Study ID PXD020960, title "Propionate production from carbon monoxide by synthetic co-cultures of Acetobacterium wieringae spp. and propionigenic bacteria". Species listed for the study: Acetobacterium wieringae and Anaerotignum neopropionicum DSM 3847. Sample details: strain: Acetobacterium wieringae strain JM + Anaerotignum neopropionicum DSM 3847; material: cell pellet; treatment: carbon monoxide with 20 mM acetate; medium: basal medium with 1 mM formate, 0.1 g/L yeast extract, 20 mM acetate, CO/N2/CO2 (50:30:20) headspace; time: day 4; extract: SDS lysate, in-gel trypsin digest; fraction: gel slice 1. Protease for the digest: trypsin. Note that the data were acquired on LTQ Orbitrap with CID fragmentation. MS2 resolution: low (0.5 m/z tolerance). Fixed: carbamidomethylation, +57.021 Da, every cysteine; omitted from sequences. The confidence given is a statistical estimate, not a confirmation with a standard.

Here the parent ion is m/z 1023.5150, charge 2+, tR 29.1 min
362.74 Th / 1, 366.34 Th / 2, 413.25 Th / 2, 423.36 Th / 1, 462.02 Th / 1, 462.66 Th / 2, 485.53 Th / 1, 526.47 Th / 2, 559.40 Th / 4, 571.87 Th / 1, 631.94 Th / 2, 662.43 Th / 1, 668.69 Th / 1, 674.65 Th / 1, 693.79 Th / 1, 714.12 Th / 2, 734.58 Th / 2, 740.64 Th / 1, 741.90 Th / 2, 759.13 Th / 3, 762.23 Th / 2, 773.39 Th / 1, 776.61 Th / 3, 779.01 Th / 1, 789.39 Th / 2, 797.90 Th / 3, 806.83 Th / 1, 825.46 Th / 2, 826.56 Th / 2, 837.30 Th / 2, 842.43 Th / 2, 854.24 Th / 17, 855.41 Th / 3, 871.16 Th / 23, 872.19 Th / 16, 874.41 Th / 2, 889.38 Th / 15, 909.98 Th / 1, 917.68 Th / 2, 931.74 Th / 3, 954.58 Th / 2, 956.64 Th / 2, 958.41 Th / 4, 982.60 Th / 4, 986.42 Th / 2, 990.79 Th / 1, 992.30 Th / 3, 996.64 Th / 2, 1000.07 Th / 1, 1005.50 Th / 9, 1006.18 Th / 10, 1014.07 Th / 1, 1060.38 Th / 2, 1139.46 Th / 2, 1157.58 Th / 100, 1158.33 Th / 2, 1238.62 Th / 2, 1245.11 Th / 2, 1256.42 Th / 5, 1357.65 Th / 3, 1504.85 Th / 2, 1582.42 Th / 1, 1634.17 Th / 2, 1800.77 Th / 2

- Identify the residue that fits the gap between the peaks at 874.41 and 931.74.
  The spacing of 57.33 matches glycine (G), whose residue mass is 57.02.

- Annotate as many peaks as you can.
  y5 = 559.40, y8 = 874.41, y9 = 931.74, y11 = 1157.58, y14 = 1504.85, b8 = 889.38, y11-H2O = 1139.46, y12-H2O = 1238.62, b8-H2O = 871.16, b12-NH3 = 1256.42, b8-H2O isotope = 872.19

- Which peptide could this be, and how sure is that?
  INGQEM[Oxidation]TVPEGTTILEAAR
How sure: firm, 99%

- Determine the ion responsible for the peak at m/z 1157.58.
  Ion y11 is the peak at m/z 1157.58: the last 11 residues (PEGTTILEAAR), charge 1+.